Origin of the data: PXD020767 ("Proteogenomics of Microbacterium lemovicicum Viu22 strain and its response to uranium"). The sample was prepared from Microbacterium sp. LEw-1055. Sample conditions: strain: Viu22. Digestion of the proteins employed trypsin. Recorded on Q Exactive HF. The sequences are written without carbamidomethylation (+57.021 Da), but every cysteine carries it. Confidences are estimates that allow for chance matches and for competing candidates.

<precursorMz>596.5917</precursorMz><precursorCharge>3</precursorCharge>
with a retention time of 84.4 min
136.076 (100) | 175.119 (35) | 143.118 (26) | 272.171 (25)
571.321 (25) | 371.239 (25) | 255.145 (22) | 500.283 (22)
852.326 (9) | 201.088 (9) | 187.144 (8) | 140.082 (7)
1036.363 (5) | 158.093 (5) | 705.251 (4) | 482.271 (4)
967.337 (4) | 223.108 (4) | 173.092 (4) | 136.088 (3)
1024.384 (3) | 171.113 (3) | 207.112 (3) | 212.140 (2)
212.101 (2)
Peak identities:
136.076 → imm Y
175.119 → y1
143.118 → a2
272.171 → y2
571.321 → y5
371.239 → y3
255.145 → y2-17
500.283 → y4
852.326 → b7
201.088 → int. AE
1036.363 → b9-18
158.093 → y1-17
705.251 → b6
482.271 → y4-18
967.337 → b8
173.092 → int. AE-28
171.113 → b2
Top candidate: AVYSMEFDSYAEVPR and an aluminium ion in place of three protons (+23.958 Da), position not fixed by the fragments
Estimated probability: 0.90
Precursor neutral mass: 1786.753 Da